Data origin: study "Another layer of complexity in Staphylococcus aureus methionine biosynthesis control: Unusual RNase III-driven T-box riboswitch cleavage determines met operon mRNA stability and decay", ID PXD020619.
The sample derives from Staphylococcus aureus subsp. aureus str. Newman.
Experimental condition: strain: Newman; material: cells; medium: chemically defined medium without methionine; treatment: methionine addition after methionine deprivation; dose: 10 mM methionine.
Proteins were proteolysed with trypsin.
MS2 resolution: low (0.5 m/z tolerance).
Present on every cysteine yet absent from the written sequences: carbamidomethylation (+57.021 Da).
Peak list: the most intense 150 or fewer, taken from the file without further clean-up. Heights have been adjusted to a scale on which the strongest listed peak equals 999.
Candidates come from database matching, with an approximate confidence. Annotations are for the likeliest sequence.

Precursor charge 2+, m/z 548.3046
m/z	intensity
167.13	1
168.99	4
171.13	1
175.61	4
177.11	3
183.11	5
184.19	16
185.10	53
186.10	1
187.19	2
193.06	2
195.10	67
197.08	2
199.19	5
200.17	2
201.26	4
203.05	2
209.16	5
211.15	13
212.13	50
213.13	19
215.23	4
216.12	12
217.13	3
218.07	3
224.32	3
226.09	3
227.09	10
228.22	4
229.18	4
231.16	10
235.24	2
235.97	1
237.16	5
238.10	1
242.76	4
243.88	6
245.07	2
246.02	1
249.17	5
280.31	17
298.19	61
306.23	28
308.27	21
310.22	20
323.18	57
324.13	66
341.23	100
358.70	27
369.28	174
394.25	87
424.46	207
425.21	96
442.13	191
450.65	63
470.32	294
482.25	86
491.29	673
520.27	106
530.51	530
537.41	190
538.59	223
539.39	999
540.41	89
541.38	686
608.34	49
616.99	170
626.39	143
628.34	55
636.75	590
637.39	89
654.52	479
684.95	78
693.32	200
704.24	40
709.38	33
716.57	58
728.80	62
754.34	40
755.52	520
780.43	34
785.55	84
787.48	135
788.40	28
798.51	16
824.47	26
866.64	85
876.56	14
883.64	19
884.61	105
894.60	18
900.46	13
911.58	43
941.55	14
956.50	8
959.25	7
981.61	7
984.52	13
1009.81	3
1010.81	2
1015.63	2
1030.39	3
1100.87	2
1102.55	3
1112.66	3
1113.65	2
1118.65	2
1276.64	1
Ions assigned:
539.39: p-H2O^2+
541.38: y5
491.29: y9^2+
755.52: y7
654.52: y6
470.32: y4
442.13: b4
537.41: b5-H2O
369.28: y3
626.39: b6
884.61: y8
341.23: b3
425.21: b4-NH3
637.39: y6-NH3
866.64: y8-H2O
195.10: b2-NH3
324.13: b3-NH3
298.19: y2
323.18: b3-H2O
185.10: y1
212.13: b2
608.34: b6-H2O
911.58: b9
780.43: b8-H2O
709.38: b7-H2O
Call: NPETIATAIR(+10.01), 99%
Modifications: a heavy SILAC label on R10
Elemental formula: C40[13C]6H80N10[15N]4O16
Monoisotopic mass: 1094.5959 Da
Share of listed intensity explained: 61%
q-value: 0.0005
Protein's organism: Staphylococcus aureus
Stretches of unproven order: none